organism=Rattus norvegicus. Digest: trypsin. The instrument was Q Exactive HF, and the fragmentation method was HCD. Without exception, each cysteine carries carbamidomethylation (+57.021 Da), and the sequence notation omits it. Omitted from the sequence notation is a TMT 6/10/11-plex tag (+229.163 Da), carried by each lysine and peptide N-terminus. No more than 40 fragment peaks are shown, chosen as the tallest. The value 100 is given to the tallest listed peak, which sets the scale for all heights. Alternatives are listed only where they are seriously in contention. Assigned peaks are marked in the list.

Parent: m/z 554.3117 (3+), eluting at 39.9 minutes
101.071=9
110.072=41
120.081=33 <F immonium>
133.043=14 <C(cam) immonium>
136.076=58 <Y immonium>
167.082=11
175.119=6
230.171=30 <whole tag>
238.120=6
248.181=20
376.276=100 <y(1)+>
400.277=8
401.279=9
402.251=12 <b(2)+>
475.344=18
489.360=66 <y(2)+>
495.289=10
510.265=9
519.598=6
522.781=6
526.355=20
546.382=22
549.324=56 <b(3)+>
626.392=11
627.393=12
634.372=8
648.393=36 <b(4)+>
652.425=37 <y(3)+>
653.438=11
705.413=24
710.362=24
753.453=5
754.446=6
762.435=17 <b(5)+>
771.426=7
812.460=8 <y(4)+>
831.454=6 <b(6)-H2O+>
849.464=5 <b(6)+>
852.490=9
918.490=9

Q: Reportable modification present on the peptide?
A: No, none to report.

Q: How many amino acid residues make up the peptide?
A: It contains 10 residues.

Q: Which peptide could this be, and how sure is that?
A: TAFVNSCYIK, probability 99%

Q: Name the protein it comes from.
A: Large ribosomal subunit protein mL44 (Mrpl44, A6JW80), residues 90 to 99.

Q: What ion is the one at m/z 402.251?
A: The m/z 402.251 peak is b(2)+, meaning the first 2 residues (TA), charge 1+.

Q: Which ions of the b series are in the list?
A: b2, b3, b4, b5 and b6.